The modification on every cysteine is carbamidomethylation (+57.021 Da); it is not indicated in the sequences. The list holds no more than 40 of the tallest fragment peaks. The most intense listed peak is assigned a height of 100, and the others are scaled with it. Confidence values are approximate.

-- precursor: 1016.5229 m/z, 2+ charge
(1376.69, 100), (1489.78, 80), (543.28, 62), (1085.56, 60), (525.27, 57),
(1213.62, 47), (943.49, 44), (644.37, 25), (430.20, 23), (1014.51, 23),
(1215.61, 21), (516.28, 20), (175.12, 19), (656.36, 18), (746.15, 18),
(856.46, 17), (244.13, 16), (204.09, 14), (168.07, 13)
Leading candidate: EGDKIIYQAASPDEGALVR - 99%
Modified residues: none
Molecular formula: C88H142N24O31
Share of listed intensity explained: 87%
Stretches of unproven order: E1-K4, P12-D13, E14-V18
Interpreted peaks:
- y13, 1376.69
- y14, 1489.78
- b5, 543.28
- y11, 1085.56
- b5-18, 525.27
- y12, 1213.62
- y9, 943.49
- y6, 644.37
- b4, 430.20
- y10, 1014.51
- y1, 175.12
- b6, 656.36
- y8, 856.46
- internal DK, 244.13

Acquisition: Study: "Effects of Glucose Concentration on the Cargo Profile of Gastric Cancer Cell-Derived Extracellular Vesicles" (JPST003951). Species of origin: Mus musculus. Sample conditions: strain: GAN-KP gastric cancer cells; material: extracellular vesicles from conditioned medium. The digestion used trypsin. Data acquired on Q Exactive.